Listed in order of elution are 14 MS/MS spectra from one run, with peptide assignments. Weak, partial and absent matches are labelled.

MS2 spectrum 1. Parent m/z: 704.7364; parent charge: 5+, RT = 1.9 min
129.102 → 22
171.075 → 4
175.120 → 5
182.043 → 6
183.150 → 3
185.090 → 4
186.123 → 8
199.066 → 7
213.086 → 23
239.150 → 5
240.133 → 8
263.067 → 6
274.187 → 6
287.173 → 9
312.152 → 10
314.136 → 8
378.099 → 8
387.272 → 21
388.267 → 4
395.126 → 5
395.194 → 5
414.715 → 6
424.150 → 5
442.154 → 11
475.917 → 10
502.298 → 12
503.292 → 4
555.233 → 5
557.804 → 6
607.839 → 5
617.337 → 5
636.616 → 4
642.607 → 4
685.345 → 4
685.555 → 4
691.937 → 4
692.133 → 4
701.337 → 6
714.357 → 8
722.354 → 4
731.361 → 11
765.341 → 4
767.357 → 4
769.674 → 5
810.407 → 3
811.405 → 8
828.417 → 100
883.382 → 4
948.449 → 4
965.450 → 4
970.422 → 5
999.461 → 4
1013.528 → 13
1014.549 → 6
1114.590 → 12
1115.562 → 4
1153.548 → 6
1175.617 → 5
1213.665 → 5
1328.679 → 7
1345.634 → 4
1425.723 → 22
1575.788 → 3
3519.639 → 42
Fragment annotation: y1 +R at 175.120; y2 +V at 274.187; y3 +L at 387.272; y4 +D at 502.298; y5 +D at 617.337; y6 +N at 731.361; y7 +P at 828.417; y7++ at 414.715; y9 +GK at 1013.528; y10 +T at 1114.590; y10++ at 557.804; y11 +V at 1213.665; y12 +D at 1328.679; y13 +P at 1425.723; y13+++ at 475.917; b2 +DM[Oxidation] at 263.067; b3 +D at 378.099; b20+++ at 769.674; y7-H2O at 810.407; y7-NH3 at 811.405; b4-CH4SO at 442.154; b8-H2O at 883.382; b9-H3PO4 at 970.422; b17-H3PO4++ at 948.449; precursor-CH4SO^5 at 691.937; precursor-NH3^5 at 701.337; precursor at 3519.639; int GK at 186.123; int PD at 213.086; int TGK at 287.173; int TPD at 314.136; precursor-CH4SO^5 13C at 692.133
Top candidate: DM[Oxidation]DQKPLGS[Phospho]PKRENVDSTPDVTGKPNDDLVR
Confidence: 45%
Could also be: DM[Oxidation]DQKPLGSPKRENVDS[Phospho]TPDVTGKPNDDLVR 45%; DM[Oxidation]DQKPLGSPKRENVDST[Phospho]PDVTGKPNDDLVR 10%

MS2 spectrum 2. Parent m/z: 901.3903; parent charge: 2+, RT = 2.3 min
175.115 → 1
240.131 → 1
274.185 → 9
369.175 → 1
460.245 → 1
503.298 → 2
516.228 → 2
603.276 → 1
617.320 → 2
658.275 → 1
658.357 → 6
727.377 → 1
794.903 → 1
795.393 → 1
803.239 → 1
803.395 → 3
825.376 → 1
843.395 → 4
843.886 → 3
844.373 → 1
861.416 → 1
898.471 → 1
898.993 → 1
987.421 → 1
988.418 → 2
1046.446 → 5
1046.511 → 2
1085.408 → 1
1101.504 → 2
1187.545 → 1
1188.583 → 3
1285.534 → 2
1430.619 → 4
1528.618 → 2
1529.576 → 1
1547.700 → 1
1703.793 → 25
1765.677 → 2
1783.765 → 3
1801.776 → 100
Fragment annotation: y2 +VR at 274.185; y4 +AD at 460.245; y6 +PT at 658.357; y15++ at 843.886; b6 at 658.275; b14 at 1528.618; y7-H3PO4 at 727.377; y10-H3PO4 at 1046.511; y15-H3PO4++ at 794.903; b10-H3PO4 at 1046.446; b14-H3PO4 at 1430.619; precursor at 1801.776
Top candidate: DAARDEFTAS[Phospho]PTADVR
Confidence: 85%

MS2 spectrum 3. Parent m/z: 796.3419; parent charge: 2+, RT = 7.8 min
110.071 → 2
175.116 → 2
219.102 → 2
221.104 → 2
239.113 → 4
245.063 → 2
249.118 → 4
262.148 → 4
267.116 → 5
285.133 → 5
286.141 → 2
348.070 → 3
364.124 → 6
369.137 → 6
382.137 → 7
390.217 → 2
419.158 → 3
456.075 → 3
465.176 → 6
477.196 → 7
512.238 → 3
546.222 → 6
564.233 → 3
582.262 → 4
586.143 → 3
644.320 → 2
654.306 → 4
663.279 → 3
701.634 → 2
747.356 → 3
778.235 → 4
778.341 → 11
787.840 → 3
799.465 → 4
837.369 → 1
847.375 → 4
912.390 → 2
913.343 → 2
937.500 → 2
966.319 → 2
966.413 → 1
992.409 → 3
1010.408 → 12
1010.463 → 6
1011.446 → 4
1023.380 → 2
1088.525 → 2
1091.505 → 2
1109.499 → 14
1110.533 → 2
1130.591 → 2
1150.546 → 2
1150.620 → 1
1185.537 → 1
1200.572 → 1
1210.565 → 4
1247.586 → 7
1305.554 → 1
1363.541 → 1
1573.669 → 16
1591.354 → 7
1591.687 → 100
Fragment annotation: y1 +R at 175.116; y2 +S at 262.148; y3 +Q at 390.217; y6 +TY[Phospho]I at 847.375; y8 +VY at 1109.499; y9 +T at 1210.565; b3 +EDH at 382.137; b5 +TV at 582.262; y7-H2O at 992.409; y8-H2O at 1091.505; b3-H2O at 364.124; b4-H2O at 465.176; b5-H2O at 564.233; precursor-H3PO4++ at 747.356; precursor-NH3++ at 787.840; precursor at 1591.687; H immonium at 110.071
Top candidate: EDHTVYTY[Phospho]IQSR
Confidence: 95%

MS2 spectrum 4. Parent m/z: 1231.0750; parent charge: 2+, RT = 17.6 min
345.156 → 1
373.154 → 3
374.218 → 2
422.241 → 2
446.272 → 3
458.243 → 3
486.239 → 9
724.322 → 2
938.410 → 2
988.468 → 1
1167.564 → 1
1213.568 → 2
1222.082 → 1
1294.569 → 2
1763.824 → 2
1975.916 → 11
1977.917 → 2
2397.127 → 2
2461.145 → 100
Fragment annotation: y6 at 724.322; y8 +DV at 938.410; y11 +EQV at 1294.569; y16 at 1763.824; y18 +PD at 1975.916; y18++ at 988.468; b4 at 373.154; b5 +I at 486.239; b12 at 1167.564; b5-CH4SO at 422.241; a4 at 345.156; a5 at 458.243; precursor-H2O++ at 1222.082; precursor at 2461.145
Top candidate: M[Oxidation]GPAIPDAGELVEQVDVFDDAEK
Confidence: 90%

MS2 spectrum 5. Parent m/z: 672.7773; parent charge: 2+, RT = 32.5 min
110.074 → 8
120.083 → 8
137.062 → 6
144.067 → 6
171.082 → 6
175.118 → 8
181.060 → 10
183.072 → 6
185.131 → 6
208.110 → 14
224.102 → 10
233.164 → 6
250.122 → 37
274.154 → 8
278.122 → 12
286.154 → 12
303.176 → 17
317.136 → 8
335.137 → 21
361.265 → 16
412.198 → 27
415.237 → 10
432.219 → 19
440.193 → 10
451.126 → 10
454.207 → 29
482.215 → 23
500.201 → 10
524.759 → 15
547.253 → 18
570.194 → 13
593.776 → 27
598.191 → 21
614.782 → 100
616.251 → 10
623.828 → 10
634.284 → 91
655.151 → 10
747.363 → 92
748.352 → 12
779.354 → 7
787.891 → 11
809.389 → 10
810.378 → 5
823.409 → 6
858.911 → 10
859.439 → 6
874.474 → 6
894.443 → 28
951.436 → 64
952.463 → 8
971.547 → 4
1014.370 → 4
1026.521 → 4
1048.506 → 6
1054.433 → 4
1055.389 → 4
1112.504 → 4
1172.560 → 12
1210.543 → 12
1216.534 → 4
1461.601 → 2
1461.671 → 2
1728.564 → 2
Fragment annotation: y1 +R at 175.118; y2 +Q at 303.176; y3 +E at 432.219; y4 +D at 547.253; y5 +S at 634.284; y6 +L at 747.363; y7 +F at 894.443; y8 +G at 951.436; y9 +P at 1048.506; y9++ at 524.759; b4 at 451.126; b5 +F at 598.191; y2-NH3 at 286.154; a5 at 570.194; int PGFL at 415.237; F immonium at 120.083
Top candidate: [Acetyl]-SS[Phospho]PGFLSDEQR
Confidence: 85%
Could also be: [Acetyl]-S[Phospho]SPGFLSDEQR 15%

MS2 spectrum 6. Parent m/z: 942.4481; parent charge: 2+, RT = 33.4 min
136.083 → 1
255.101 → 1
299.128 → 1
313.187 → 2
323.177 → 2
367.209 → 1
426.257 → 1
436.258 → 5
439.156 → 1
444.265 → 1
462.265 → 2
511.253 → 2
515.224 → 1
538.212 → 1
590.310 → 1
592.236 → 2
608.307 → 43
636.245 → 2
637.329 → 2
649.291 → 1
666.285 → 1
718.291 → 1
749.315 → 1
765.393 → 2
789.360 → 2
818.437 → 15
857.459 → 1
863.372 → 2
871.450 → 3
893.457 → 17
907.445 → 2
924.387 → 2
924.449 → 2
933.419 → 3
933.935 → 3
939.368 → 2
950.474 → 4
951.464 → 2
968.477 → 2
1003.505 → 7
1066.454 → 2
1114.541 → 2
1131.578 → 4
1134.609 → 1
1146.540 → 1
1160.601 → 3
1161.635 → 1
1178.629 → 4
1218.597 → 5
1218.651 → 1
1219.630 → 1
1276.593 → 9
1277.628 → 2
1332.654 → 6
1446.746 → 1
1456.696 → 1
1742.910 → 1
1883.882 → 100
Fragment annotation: y5 at 511.253; y6 +P at 608.307; y8 +PI at 818.437; y10 +GQ at 1003.505; y11 +Q at 1131.578; y12 +S at 1218.597; y13 +N at 1332.654; b4 at 439.156; b6 +LN at 666.285; b10 at 1066.454; b12 +PI at 1276.593; y11-NH3 at 1114.541; b8-H2O at 863.372; b10-H3PO4 at 968.477; b12-H3PO4 at 1178.629; precursor-H3PO4++ at 893.457; precursor-NH3++ at 933.935; precursor at 1883.882
Top candidate: T[Phospho]SGLLNSQGQPIPGSGYK
Confidence: 50%
Could also be: TS[Phospho]GLLNSQGQPIPGSGYK 40%

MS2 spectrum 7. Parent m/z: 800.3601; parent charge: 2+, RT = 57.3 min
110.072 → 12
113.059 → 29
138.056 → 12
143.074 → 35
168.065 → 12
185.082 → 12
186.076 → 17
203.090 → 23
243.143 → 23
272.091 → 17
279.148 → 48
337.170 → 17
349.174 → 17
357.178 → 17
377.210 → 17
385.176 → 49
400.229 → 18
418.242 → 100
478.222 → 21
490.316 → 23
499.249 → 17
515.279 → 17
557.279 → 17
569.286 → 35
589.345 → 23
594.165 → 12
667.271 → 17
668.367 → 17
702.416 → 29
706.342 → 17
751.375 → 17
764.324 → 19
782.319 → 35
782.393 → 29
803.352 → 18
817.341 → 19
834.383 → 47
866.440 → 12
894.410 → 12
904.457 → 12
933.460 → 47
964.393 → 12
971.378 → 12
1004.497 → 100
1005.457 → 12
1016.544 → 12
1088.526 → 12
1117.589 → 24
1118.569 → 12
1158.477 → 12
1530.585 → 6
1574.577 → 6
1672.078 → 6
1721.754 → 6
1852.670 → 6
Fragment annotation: y3 +DSK at 349.174; y4 +E at 478.222; y6 +EV at 706.342; y7 +Q at 834.383; y8 +V at 933.460; y9 +A at 1004.497; y10 +L at 1117.589; b6 at 667.271; b8 +VQ at 894.410; b3-H3PO4 at 272.091; b4-H3PO4 at 385.176; b6-H3PO4 at 569.286; b7-H3PO4 at 668.367; precursor-H3PO4++ at 751.375; int VQE at 357.178
Top candidate: S[Phospho]DSLLAVQEVEDSK
Confidence: 65%
Could also be: SDS[Phospho]LLAVQEVEDSK 35%

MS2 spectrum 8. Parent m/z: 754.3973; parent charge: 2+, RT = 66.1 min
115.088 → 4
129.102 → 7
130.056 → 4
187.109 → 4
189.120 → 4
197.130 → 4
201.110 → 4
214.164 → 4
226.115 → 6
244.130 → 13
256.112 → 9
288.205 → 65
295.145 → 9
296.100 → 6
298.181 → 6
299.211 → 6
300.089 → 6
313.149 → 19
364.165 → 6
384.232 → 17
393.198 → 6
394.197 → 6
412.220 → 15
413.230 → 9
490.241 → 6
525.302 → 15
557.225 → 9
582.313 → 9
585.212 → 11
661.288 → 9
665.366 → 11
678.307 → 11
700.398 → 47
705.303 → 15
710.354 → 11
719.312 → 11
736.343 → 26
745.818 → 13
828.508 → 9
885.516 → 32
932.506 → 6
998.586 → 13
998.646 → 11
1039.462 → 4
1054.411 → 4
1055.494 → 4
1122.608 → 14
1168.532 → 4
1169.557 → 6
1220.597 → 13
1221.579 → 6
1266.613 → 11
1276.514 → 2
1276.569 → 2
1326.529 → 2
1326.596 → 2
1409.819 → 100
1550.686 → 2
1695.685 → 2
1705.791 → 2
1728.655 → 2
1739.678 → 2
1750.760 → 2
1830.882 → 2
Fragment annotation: y2 +IR at 288.205; y6 at 700.398; y7 +K at 828.508; y8 +G at 885.516; y9 +L at 998.586; b2 +SV at 187.109; b12 at 1220.597; b4-H3PO4 at 313.149; b5-H3PO4 at 412.220; b6-H3PO4 at 525.302; b12-H3PO4 at 1122.608; int LGK at 299.211
Top candidate: SVS[Phospho]GVLGKPLSDIR
Confidence: 65%
Could also be: S[Phospho]VSGVLGKPLSDIR 30%

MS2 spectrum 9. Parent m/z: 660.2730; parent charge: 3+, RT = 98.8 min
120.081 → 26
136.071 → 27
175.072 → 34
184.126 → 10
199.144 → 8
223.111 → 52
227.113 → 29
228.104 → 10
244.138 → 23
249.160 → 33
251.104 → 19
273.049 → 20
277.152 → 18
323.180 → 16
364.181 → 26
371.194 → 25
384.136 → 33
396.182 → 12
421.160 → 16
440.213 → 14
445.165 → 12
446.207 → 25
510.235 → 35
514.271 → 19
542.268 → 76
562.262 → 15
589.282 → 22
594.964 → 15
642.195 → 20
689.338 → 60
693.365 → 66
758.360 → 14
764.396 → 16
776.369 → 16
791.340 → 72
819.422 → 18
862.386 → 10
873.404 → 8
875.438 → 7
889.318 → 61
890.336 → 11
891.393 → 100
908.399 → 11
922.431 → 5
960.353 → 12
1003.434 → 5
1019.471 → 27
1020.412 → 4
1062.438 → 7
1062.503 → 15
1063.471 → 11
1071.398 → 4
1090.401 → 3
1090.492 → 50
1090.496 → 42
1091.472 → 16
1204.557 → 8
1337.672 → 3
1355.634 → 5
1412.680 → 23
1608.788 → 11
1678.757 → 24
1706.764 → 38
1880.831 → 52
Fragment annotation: y2 +S[Phospho]S at 273.049; y7 at 889.318; y7++ at 445.165; y8 +A at 960.353; b2 +SR at 244.138; b6 at 542.268; b7 +F at 689.338; b8 +S at 776.369; b9 +D at 891.393; b9++ at 446.207; b10 +Q at 1019.471; b10++ at 510.235; b11 +A at 1090.492; b16 at 1706.764; y2-H3PO4 at 175.072; y4-H3PO4 at 371.194; y7-H3PO4 at 791.340; y7-H3PO4++ at 396.182; y8-H3PO4 at 862.386; y9-NH3 at 1071.398; b2-NH3 at 227.113; b3-H2O at 323.180; b8-H2O at 758.360; b14-H3PO4 at 1412.680; b16-H3PO4 at 1608.788; a6 at 514.271; a11 at 1062.503; int PRS[Phospho] at 421.160; F immonium at 120.081
Top candidate: SRPSGGFSDQAPRS[Phospho]PVS[Phospho]S
Confidence: 60%
Could also be: SRPSGGFSDQAPRS[Phospho]PVSS[Phospho] 35%

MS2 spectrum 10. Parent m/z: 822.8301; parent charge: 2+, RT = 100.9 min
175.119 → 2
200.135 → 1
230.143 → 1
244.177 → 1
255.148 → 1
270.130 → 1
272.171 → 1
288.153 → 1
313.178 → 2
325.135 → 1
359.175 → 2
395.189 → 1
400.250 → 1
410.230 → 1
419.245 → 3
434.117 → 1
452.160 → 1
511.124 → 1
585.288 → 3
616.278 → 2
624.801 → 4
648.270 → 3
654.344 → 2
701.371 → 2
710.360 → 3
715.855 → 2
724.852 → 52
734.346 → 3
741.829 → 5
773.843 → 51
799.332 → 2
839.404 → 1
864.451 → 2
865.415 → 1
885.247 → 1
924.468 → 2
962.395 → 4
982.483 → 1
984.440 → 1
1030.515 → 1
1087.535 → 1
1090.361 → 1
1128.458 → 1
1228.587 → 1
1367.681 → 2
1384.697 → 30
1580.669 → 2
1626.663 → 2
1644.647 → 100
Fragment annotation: y1 +R at 175.119; y2 +P at 272.171; b3 +SLS at 288.153; b7 at 799.332; b8 +Y at 962.395; b10-H3PO4 at 1128.458; precursor-H3PO4++ at 773.843; precursor at 1644.647
Top candidate: SLSS[Phospho]STRYPS[Phospho]M[Oxidation]PR
Confidence: 35%
Could also be: S[Phospho]LSSSTRYPS[Phospho]M[Oxidation]PR 35%; SLSSS[Phospho]TRYPS[Phospho]M[Oxidation]PR 15%; SLS[Phospho]SSTRYPS[Phospho]M[Oxidation]PR 5%

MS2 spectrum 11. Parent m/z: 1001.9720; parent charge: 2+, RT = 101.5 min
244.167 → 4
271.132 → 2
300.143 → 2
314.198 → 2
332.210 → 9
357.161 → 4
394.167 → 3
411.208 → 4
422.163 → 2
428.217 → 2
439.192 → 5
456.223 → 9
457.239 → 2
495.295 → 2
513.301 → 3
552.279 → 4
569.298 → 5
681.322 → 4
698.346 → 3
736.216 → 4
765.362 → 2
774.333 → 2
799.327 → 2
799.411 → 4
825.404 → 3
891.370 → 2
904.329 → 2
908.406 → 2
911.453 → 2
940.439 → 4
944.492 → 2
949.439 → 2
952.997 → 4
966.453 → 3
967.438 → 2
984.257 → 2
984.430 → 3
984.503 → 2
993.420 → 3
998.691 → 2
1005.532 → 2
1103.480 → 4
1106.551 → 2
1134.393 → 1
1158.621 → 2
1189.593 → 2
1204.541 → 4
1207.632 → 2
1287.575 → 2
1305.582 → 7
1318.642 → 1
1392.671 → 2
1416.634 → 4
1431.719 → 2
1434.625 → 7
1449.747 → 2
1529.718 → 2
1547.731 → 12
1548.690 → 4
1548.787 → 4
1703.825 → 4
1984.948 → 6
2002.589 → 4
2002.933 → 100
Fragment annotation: y2 +PK at 244.167; y7 at 825.404; y8 +D at 940.439; y10 +TY at 1204.541; y11 +T at 1305.582; y12 +E at 1434.625; y13 +I at 1547.731; y15 +GV at 1703.825; b5 at 456.223; b6 +I at 569.298; b7 +E at 698.346; b13 at 1392.671; y5-H3PO4 at 513.301; y9-H3PO4 at 1005.532; y10-H3PO4 at 1106.551; y11-H3PO4 at 1207.632; y11-H2O at 1287.575; y12-H2O at 1416.634; y13-H3PO4 at 1449.747; y13-H2O at 1529.718; y13-H2O++ at 765.362; y14-H3PO4 at 1548.787; b5-NH3 at 439.192; b6-NH3 at 552.279; b7-NH3 at 681.322; b15-H3PO4 at 1548.690; precursor-H3PO4++ at 952.997; precursor at 2002.933
Top candidate: NANGVIETTYDTLSS[Phospho]LPK
Confidence: 65%
Could also be: NANGVIETTYDTLS[Phospho]SLPK 30%

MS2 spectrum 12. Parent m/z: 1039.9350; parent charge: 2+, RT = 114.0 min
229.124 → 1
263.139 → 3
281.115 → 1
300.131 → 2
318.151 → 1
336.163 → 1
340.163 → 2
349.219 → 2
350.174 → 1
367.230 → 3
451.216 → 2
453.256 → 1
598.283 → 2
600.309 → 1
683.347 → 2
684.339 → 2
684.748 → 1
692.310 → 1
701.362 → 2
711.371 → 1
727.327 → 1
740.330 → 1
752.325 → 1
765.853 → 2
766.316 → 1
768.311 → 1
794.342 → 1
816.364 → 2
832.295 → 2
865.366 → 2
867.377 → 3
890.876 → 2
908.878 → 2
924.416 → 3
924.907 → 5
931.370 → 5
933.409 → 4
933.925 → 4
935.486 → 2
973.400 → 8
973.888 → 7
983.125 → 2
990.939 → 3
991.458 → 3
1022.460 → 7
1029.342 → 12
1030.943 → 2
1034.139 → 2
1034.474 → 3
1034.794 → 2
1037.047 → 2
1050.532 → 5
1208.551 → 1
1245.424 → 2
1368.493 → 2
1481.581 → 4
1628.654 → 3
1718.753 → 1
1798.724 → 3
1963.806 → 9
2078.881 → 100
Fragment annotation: y2 +FP at 263.139; y3 +S at 350.174; y4 +T at 451.216; y5 +F at 598.283; y6 +L at 711.371; y9 +PNQ at 1050.532; b8 at 1029.342; b11 +PNQ at 1368.493; b11++ at 684.748; b12 +L at 1481.581; b13 +F at 1628.654; b14++ +T at 865.366; b15++ +S at 908.878; b16 +F at 1963.806; b7-H3PO4 at 832.295; b8-H3PO4 at 931.370; b12-H3PO4++ at 692.310; b13-H3PO4++ at 765.853; b14-H3PO4++ at 816.364; b15-H3PO4 at 1718.753; b15-H2O at 1798.724; b16-H3PO4++ at 933.409; b16-H2O++ at 973.400; b16-NH3++ at 973.888; precursor-H3PO4++ at 990.939; precursor-H2O++ at 1030.943; int PNQ at 340.163; int PNQLFT at 701.362
Top candidate: S[Phospho]YSNM[Oxidation]HNVPNQLFTSFP
Confidence: 70%
Could also be: SYS[Phospho]NM[Oxidation]HNVPNQLFTSFP 25%

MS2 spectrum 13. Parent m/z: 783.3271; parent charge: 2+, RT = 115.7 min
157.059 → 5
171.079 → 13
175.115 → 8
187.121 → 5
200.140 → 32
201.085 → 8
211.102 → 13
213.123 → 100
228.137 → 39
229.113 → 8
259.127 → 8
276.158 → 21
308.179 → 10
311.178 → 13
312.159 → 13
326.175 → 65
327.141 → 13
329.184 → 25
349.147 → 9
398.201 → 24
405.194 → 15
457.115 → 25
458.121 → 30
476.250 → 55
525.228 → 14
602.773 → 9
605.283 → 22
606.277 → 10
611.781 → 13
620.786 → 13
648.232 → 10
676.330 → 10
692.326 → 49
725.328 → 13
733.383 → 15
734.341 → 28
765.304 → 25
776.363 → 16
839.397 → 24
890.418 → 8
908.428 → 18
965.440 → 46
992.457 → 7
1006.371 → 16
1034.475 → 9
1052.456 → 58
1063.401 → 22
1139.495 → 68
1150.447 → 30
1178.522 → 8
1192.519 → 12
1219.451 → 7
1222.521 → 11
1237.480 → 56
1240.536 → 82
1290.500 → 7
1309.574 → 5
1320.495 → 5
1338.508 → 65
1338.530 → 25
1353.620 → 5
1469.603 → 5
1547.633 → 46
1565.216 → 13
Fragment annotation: y4 at 476.250; y6 +SE at 692.326; y7 +F at 839.397; y10 +SGS[Phospho] at 1150.447; y11 +S at 1237.480; y12 +T at 1338.530; b2 +NL at 228.137; b3 +T at 329.184; b12 at 1290.500; y8-H3PO4 at 908.428; y9-H3PO4 at 965.440; y11-H3PO4 at 1139.495; y12-H3PO4++ at 620.786; y13-H3PO4 at 1353.620; b3-H2O at 311.178; b3-NH3 at 312.159; b4-H2O at 398.201; b8-H3PO4 at 776.363; b12-H3PO4 at 1192.519; a2 at 200.140; precursor-H3PO4++ at 734.341
Top candidate: NLTSSGS[Phospho]FSEAETR
Confidence: 99%

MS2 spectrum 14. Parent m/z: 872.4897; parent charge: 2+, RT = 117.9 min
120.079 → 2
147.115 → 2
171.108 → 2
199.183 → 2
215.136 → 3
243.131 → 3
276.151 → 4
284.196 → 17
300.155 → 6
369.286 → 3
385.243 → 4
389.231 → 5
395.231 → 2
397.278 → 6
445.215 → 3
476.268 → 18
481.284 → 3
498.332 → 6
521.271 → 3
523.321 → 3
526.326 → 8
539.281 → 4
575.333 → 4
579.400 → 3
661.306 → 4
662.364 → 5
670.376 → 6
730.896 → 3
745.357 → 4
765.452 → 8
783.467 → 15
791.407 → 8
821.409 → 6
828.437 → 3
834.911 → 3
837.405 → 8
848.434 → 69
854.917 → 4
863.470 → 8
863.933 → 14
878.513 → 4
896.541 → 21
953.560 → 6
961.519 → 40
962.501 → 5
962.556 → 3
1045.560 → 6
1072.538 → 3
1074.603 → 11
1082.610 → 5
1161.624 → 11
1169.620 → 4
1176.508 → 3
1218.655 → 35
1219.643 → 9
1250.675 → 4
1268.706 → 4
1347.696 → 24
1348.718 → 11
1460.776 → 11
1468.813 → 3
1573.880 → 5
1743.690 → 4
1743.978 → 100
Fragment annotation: y1 +K at 147.115; y2 +E at 276.151; y4 +SL at 476.268; y5 +V at 575.333; y6 +S at 662.364; y7 +E at 791.407; y8 +G at 848.434; y9 +L at 961.519; y10 +L at 1074.603; y11 +S at 1161.624; y12 +G at 1218.655; y13 +E at 1347.696; y14 +L at 1460.776; y14++ at 730.896; y15 +L at 1573.880; b3 +GIL at 284.196; b4 +L at 397.278; b5 +E at 526.326; b7 +GS at 670.376; b8 +L at 783.467; b9 +L at 896.541; b10 +G at 953.560; b11 +E at 1082.610; b12 +S at 1169.620; b13 +V at 1268.706; b15 +SL at 1468.813; b8-H2O at 765.452; b13-H2O at 1250.675; a4 at 369.286; precursor-H2O++ at 863.470; precursor at 1743.978; int LE at 243.131; int LEG at 300.155
Top candidate: GILLEGSLLGESVSLEK
Confidence: 99%

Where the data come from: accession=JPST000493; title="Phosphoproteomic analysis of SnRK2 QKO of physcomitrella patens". The study looks for phosphoproteins that act downstream of SnRK2 protein kinases in abscisic acid (ABA) signalling in the moss Physcomitrella patens. Phosphoproteomes of a SnRK2 quadruple knockout mutant were measured by label-free LC-MS/MS, presumably alongside wild type. Conditions of this sample: organism: Physcomitrella patens. The sample was digested using trypsin. Recorded on TripleTOF 5600.